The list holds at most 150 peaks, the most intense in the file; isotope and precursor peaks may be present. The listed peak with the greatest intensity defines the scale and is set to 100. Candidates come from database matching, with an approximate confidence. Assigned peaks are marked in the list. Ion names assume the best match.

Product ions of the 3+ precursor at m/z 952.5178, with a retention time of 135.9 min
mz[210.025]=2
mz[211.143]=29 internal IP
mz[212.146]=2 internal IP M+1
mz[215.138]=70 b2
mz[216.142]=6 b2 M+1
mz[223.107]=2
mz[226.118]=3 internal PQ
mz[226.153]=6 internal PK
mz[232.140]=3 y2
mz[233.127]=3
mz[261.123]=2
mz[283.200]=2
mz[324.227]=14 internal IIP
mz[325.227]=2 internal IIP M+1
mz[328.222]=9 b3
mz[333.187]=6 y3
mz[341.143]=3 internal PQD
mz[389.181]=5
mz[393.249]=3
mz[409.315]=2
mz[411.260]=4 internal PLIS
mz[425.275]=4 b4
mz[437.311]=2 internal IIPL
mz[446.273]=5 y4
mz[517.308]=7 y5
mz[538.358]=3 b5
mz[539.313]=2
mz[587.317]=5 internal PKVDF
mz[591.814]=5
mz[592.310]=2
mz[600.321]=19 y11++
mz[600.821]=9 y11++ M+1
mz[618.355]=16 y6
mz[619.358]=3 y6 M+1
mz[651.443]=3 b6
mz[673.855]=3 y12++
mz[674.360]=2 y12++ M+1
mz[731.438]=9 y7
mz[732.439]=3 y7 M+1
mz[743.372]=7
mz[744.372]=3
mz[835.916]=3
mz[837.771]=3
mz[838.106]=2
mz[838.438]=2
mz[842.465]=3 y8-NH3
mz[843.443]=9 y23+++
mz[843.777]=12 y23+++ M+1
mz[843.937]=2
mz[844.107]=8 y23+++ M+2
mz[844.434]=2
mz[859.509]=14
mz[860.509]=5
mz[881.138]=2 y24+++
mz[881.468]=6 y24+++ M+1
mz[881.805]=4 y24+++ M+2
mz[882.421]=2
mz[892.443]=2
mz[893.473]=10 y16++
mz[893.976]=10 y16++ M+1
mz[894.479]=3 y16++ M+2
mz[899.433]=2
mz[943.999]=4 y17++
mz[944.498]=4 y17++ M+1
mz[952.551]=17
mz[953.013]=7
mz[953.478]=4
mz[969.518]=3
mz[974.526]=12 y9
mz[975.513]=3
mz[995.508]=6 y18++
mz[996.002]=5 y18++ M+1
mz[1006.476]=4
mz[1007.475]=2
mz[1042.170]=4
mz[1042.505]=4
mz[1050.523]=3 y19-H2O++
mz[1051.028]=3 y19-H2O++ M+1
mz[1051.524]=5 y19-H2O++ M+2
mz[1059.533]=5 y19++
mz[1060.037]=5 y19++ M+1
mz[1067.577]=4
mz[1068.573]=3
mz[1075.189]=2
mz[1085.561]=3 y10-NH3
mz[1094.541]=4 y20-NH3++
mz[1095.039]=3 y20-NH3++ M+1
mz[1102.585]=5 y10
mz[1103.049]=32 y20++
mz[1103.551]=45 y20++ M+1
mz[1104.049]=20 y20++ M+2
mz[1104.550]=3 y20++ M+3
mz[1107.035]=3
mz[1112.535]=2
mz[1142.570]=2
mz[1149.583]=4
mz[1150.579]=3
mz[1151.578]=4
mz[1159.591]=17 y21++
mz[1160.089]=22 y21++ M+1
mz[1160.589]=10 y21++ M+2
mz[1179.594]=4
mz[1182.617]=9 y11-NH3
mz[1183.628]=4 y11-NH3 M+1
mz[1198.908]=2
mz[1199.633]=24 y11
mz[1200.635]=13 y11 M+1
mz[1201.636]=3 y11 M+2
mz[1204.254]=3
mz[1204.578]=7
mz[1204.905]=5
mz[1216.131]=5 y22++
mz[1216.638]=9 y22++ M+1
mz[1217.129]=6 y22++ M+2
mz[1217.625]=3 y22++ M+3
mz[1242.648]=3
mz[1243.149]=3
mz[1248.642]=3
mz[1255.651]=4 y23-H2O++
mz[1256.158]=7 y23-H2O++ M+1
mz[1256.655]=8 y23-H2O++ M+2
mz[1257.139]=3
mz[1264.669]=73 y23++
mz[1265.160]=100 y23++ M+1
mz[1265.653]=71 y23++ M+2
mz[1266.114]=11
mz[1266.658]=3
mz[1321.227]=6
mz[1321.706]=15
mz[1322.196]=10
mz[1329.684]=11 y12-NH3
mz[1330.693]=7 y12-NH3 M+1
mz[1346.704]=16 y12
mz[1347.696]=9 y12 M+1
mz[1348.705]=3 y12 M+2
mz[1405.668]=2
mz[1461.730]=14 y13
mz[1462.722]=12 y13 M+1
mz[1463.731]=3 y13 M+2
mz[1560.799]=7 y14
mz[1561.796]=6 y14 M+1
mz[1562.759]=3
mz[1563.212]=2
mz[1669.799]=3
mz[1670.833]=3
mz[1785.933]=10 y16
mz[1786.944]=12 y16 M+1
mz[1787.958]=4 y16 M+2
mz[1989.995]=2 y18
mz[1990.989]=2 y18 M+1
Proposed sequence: TIIPLISQCTPKVDFPQDQLTALTGR
Est. probability: 99%
Chemical formula: C127H211N33O39S; Calculated monoisotopic mass: 2854.5263 Da; Precursor mass error: +1.9 ppm; Backbone bonds with an ion: 21 of 25; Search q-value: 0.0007; Species: Homo sapiens

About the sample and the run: The study's record names Homo sapiens and Mus musculus. Proteins were digested with trypsin. Run on Q Exactive.